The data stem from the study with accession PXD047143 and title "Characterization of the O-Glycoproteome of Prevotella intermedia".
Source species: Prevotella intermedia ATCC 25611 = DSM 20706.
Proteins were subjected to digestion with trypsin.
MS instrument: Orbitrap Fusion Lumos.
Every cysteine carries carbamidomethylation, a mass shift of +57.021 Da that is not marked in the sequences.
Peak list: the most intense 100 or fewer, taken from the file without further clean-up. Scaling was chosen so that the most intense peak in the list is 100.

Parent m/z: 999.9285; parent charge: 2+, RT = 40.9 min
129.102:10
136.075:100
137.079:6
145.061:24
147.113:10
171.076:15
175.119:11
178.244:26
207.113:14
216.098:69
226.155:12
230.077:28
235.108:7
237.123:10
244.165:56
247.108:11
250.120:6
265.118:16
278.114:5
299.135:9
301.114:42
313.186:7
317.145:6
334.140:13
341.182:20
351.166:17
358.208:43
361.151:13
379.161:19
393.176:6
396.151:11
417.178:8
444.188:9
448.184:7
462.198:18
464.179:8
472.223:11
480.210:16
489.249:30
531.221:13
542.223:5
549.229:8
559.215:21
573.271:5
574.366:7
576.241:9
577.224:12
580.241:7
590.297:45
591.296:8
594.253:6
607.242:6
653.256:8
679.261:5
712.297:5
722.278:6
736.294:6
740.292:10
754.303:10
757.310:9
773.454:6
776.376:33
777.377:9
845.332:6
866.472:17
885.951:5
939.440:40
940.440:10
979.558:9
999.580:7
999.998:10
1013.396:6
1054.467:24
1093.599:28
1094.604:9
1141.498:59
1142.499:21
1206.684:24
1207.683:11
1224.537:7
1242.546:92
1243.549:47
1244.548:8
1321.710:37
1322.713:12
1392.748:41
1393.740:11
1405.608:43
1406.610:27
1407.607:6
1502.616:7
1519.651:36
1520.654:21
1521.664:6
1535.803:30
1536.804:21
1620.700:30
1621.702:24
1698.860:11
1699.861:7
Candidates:
- SGAYTNYTSDYWTMNPK: near certain, 99%
Mods: none
Elemental formula: C89H123N21O30S
Calculated monoisotopic mass: 1997.8465 Da
Precursor mass error: -2.0 ppm
Cleavages seen: 15 of 16
Neutral mass: 1997.842 Da
Explained peaks: 129.102 (y(1)-H2O) | 136.075 (imm. Y) | 137.079 (imm. Y 13C) | 145.061 (b(2)) | 147.113 (y(1)) | 207.113 (int(AY-CO)) | 216.098 (b(3)) | 226.155 (y(2)-H2O) | 235.108 (int(AY)) | 237.123 (int(YT-CO)) | 244.165 (y(2)) | 247.108 (int(YT-H2O)) | 250.120 (int(NY-CO)) | 265.118 (int(YT)) | 278.114 (int(NY)) | 341.182 (y(3)-NH3) | 351.166 (a(4)) | 358.208 (y(3)) | 361.151 (b(4)-H2O) | 379.161 (b(4)) | 393.176 (int(GAYT)) | 444.188 (int(TMNP)) | 462.198 (b(5)-H2O) | 472.223 (y(4)-NH3) | 480.210 (b(5)) | 489.249 (y(4)) | 542.223 (int(YTNY)) | 573.271 (y(5)-NH3) | 576.241 (b(6)-H2O) | 577.224 (b(6)-NH3) | 590.297 (y(5)) | 591.296 (y(5) 13C) | 594.253 (b(6)) | 740.292 (b(7)-NH3) | 757.310 (b(7)) | 776.376 (y(6)) | 777.377 (y(6) 13C) | 939.440 (y(7)) | 940.440 (y(7) 13C) | 1054.467 (y(8)) | 1141.498 (y(9)) | 1142.499 (y(9) 13C) | 1224.537 (y(10)-H2O) | 1242.546 (y(10)) | 1243.549 (y(10) 13C) | 1244.548 (y(10) 13C2) | 1405.608 (y(11)) | 1406.610 (y(11) 13C) | 1407.607 (y(11) 13C2) | 1502.616 (y(12)-NH3) | 1519.651 (y(12)) | 1520.654 (y(12) 13C) | 1521.664 (y(12) 13C2) | 1620.700 (y(13)) | 1621.702 (y(13) 13C)